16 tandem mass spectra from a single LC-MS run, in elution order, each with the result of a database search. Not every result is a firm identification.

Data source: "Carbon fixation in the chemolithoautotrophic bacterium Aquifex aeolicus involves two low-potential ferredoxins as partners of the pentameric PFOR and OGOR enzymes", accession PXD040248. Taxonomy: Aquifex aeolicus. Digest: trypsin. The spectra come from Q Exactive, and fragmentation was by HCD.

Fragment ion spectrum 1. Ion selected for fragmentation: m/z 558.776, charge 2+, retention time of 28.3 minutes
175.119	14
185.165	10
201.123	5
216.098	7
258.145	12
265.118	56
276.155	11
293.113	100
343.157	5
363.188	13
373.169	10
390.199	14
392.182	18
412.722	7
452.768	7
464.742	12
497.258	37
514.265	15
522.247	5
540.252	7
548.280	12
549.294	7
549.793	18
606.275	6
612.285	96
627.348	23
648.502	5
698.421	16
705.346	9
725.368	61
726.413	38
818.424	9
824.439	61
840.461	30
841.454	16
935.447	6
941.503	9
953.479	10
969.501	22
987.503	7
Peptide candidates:
1. YEVIN[Deamidated]GQHR (0.99)
Ion assignments:
y1	175.12
a2	265.12
b2	293.11
y6^2	363.19
b3	392.18
y7^2	412.72
y4	497.26
y5	612.29
y6	725.37
y7	824.44
y8	953.48

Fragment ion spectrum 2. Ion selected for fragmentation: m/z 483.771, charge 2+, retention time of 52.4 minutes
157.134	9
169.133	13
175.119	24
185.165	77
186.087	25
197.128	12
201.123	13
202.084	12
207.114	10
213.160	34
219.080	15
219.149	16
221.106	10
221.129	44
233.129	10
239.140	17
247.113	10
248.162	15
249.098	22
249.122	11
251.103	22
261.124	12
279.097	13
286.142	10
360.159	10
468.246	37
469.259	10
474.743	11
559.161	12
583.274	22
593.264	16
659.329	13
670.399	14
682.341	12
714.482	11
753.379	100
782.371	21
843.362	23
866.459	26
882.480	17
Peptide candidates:
1. VLAVDYGTK as its M+1 isotope (0.99)
Ion assignments:
a2	185.17
b2	213.16
y2	248.16
DY-CO internal	251.10
DY internal	279.10
AVD internal	286.14
y4	468.25
y5	583.27
y6	682.34
y7	753.38
y8	866.46

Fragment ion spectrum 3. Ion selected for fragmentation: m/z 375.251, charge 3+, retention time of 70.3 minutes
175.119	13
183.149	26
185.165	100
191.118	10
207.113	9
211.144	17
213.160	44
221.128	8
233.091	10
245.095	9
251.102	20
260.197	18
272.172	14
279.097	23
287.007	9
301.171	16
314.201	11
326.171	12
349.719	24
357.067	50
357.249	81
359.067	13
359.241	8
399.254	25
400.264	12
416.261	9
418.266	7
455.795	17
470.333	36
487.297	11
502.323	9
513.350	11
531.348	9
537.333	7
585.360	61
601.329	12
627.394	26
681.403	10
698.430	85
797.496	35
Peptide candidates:
1. IVIVANLKPR as its M+1 isotope (0.99)
Ion assignments:
y1	175.12
a2	185.17
b2	213.16
y2	272.17
y5^2	314.20
y6^2	349.72
y7^2	399.25
y3	400.26
y8^2	455.80
y4	513.35
y5	627.39
y6-NH3	681.40
y6	698.43
y7	797.50

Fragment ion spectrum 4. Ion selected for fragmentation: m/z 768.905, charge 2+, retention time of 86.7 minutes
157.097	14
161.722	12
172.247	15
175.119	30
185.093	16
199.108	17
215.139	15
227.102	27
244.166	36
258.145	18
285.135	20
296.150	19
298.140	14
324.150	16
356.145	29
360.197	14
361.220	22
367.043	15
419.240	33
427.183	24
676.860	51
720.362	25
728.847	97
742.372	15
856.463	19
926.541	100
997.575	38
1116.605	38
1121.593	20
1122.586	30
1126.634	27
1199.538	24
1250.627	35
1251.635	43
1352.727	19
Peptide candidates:
1. PSPEEAPSNLAIVGR (0.90)
Ion assignments:
a2	157.10
y1	175.12
b2	185.09
EAP internal	298.14
PEE internal	356.15
PEEA internal	427.18
y13^2	676.86
y9	926.54
y10	997.58
y11	1126.63
y13	1352.73

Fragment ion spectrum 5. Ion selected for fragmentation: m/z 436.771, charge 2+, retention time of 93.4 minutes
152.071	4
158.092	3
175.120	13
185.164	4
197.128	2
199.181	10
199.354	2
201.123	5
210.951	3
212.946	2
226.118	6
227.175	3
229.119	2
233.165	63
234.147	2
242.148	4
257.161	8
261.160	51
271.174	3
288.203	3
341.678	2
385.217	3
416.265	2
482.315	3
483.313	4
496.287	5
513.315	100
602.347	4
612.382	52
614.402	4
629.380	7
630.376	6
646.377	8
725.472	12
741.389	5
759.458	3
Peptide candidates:
1. FLVPQIR (0.99)
Ion assignments:
y1-NH3	158.09
y1	175.12
VP internal	197.13
PQ internal	226.12
a2	233.17
QI internal	242.15
y4^2	257.16
b2	261.16
y2-NH3	271.17
y2	288.20
y3	416.27
y4-NH3	496.29
y4	513.32
y5	612.38
y6	725.47

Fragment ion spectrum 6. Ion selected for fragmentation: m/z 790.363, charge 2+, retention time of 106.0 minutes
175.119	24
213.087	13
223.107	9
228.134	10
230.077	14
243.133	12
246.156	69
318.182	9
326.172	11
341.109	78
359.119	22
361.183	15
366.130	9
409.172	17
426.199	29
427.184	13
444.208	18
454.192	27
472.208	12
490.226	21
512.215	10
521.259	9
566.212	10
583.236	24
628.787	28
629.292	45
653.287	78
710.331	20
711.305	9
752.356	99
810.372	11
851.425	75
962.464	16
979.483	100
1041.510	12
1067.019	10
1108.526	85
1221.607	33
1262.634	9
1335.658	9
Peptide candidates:
1. EN[Deamidated]NLEQVVYEDAR (0.90)
2. ENN[Deamidated]LEQVVYEDAR (0.05)
The peaks do not settle the modification site.
Ion assignments under the best match:
y1	175.12
NL internal	228.13
N[Deamidated]N internal	230.08
LE internal	243.13
y2	246.16
b3-H2O	341.11
b3	359.12
y3	361.18
a4	444.21
b4-H2O	454.19
b4	472.21
y4	490.23
b5-H2O	583.24
y5	653.29
y6	752.36
y7	851.43
y8-NH3	962.46
y8	979.48
y9	1108.53
y10	1221.61
y11	1335.66

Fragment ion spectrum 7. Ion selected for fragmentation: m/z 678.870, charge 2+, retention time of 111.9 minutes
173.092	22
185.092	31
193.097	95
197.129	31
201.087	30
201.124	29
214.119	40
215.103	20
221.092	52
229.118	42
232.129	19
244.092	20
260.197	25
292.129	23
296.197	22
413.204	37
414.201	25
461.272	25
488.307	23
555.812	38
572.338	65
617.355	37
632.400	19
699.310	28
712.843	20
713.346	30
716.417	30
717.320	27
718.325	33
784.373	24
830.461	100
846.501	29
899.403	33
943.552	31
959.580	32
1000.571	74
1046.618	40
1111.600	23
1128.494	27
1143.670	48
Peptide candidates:
1. LN[Deamidated]QGINVEEVLK (0.98)
Ion assignments:
a2	201.12
b2	229.12
y2	260.20
b4	414.20
y4	488.31
y10-H2O^2	555.81
y5	617.36
y6	716.42
y7	830.46
y8	943.55
y9	1000.57
y10-NH3	1111.60

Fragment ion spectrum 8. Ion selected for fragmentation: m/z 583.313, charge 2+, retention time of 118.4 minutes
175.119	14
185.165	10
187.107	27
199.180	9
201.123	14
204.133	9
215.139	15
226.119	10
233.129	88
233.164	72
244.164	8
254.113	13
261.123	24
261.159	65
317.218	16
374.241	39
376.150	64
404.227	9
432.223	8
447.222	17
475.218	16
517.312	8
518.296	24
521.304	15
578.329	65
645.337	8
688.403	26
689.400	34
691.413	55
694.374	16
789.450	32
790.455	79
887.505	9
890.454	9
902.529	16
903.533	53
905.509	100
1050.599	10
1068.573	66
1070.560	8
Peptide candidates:
1. PYDVIGFGGLK (0.90)
Ion assignments:
a2	233.13
b2	261.12
y5^2	261.16
y3	317.22
y4	374.24
b3	376.15
a4	447.22
b4	475.22
y5	521.30
y6	578.33
y7	691.41
y9-H2O	887.51
y9	905.51
y10	1068.57

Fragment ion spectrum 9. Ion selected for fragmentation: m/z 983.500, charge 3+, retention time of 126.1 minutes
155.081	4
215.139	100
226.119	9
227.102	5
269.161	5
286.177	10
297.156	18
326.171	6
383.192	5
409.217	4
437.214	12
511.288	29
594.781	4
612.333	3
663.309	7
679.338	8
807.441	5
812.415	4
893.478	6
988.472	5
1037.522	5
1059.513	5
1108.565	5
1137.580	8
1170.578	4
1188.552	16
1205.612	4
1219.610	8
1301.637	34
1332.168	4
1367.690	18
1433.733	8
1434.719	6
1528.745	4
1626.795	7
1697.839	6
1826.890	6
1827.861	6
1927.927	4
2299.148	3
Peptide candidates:
1. GELHPEPVEAELPEVAETKPGEVPGAAPV (0.99)
Ion assignments:
PG internal	155.08
y2	215.14
PGA internal	226.12
PE internal	227.10
y3	286.18
PGAA internal	297.16
EPV internal	326.17
PGEV internal	383.19
a4	409.22
b4	437.21
y6	511.29
b11^2	594.78
b6	663.31
y10	893.48
b9	988.47
b10	1059.51
b11	1188.55
b23^2	1219.61
b12	1301.64
b26^2	1332.17
b27^2	1367.69
b15	1626.80
b16	1697.84
b17	1826.89
b18	1927.93

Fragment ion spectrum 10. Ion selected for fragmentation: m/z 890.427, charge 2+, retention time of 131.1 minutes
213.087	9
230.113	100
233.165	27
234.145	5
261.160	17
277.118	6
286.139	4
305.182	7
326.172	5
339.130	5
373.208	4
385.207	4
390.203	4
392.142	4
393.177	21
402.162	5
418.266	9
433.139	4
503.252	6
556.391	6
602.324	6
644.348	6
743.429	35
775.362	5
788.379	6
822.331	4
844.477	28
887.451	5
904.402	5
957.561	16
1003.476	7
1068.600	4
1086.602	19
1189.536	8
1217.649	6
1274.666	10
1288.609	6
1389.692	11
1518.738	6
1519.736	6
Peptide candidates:
1. ASDQPIYEVGEVVYPN (0.99)
Ion assignments:
y2-NH3	213.09
y2	230.11
EVG internal	286.14
VGEV internal	385.21
y3	393.18
b4	402.16
PIYE internal	503.25
b7	775.36
b8	904.40
b9	1003.48
b11	1189.54
b12	1288.61

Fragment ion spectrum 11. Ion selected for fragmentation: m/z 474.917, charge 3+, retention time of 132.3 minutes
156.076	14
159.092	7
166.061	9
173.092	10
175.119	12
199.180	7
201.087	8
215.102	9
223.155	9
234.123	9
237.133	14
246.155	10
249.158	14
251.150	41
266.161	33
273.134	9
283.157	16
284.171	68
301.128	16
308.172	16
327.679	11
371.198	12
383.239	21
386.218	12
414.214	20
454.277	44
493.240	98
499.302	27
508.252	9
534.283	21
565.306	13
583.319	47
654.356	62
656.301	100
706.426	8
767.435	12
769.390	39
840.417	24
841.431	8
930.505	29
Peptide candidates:
1. [Formyl]-DVLHYIAEAVHK (0.75)
Ion assignments:
AE-CO internal	173.09
AE internal	201.09
a2	215.10
LH-CO internal	223.16
VH internal	237.13
LH internal	251.15
y2-H2O	266.16
HY-CO internal	273.13
y5-H2O^2	283.16
y2	284.17
HY internal	301.13
AVH internal	308.17
y6^2	327.68
y3	383.24
LHY internal	414.21
y4	454.28
b4	493.24
y9^2	534.28
y5-H2O	565.31
y5	583.32
y6	654.36
b5	656.30
y7	767.44
b6	769.39
b7	840.42
y8	930.51

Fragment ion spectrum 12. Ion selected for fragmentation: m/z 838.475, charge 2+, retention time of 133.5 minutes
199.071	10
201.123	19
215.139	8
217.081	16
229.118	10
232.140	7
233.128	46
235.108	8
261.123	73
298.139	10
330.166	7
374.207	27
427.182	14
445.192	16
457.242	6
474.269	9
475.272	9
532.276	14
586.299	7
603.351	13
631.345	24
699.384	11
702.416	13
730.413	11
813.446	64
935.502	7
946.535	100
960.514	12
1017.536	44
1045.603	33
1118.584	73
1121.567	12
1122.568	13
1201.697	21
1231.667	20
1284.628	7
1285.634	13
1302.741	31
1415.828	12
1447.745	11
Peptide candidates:
1. PYITGVVPFGGINITK (0.90)
Ion assignments:
IT internal	215.14
a2	233.13
b2	261.12
b3	374.21
b4-H2O	457.24
b5	532.28
PFGGIN internal	586.30
a6	603.35
b6	631.35
y7	702.42
b7	730.41
y9	946.54
y10	1045.60
y12	1201.70
y13	1302.74
y14	1415.83

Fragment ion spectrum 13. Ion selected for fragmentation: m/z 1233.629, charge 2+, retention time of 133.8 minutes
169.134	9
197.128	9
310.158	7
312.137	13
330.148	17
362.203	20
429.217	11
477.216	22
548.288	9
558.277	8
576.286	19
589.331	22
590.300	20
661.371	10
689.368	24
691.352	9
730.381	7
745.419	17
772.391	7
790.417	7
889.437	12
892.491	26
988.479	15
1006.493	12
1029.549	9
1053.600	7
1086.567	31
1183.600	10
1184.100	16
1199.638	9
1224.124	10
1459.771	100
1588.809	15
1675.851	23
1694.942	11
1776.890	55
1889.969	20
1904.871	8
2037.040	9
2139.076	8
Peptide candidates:
1. VPMTFITSEPYLGHFGVGGIGASK as its M+1 isotope (0.99)
Ion assignments:
a2	169.13
b2	197.13
b3-H2O	310.16
PMT-H2O internal	312.14
PMT internal	330.15
y4	362.20
b4	429.22
PMTF internal	477.22
a5	548.29
b5-H2O	558.28
b5	576.29
y7	589.33
PMTFI internal	590.30
a6	661.37
b6	689.37
PMTFIT internal	691.35
y15^2	730.38
y9	745.42
b7	790.42
b16^2	889.44
y10	892.49
b9-H2O	988.48
b9	1006.49
y11	1029.55
y12	1086.57
y23^2	1183.60
y23^2 13C	1184.10
precursor-H2O^2	1224.12
y15	1459.77
y16	1588.81
y17	1675.85
y18	1776.89
y19	1889.97
y20	2037.04

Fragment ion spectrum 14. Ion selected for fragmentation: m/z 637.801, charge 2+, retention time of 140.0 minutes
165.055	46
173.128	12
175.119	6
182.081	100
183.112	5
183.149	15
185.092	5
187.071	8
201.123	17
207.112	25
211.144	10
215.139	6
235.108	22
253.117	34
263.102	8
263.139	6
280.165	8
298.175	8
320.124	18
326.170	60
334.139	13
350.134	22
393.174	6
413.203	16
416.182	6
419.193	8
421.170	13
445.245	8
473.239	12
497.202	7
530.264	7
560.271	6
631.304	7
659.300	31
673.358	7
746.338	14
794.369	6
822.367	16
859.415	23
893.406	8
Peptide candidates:
1. ISPLDFGEYAY (0.99)
Ion assignments:
a2	173.13
y1	182.08
b2-H2O	183.11
b2	201.12
y2-H2O	235.11
y2	253.12
b3-H2O	280.17
b3	298.18
DFG internal	320.12
PLD internal	326.17
FGE internal	334.14
GEY internal	350.13
SPLD internal	413.20
y3	416.18
GEYA internal	421.17
PLDF internal	473.24
FGEY internal	497.20
PLDFG internal	530.26
PLDFGE internal	659.30
b6	673.36
b8	859.42

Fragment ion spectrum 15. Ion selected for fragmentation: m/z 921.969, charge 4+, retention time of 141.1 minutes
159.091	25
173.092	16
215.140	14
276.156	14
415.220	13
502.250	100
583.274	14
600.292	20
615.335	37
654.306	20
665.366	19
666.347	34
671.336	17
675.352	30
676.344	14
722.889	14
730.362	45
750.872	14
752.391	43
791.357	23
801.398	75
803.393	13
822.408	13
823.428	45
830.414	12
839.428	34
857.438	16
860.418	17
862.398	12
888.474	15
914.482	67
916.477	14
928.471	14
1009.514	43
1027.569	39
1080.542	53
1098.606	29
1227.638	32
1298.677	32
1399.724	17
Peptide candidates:
1. AIVHIHTTFNNTIVNVTDTQGNTIAWASGGTVGFK (0.60)
Ion assignments:
W immonium	159.09
y7	665.37
b12-H2O^2	666.35
b12^2	675.35
b13-H2O^2	722.89
y8	752.39
y9	823.43
y10	1009.51
y11	1080.54

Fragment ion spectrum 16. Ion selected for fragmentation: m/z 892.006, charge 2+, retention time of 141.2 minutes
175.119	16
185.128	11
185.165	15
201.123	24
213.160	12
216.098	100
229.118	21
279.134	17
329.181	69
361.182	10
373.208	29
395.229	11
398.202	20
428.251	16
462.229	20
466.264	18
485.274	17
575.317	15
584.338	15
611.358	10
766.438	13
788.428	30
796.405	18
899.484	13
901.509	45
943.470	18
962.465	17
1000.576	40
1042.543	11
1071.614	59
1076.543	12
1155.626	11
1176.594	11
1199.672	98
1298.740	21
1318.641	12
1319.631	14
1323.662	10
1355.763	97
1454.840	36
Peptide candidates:
1. SQIVGVQAVLNVITGER (0.99)
Ion assignments:
y1	175.12
IV-CO internal	185.17
IV internal	213.16
b2	216.10
b3	329.18
y3	361.18
b4	428.25
y4	462.23
b5	485.27
y5	575.32
b6	584.34
y7	788.43
y8	901.51
y9	1000.58
y10	1071.61
y11	1199.67
y12	1298.74
y13	1355.76
y14	1454.84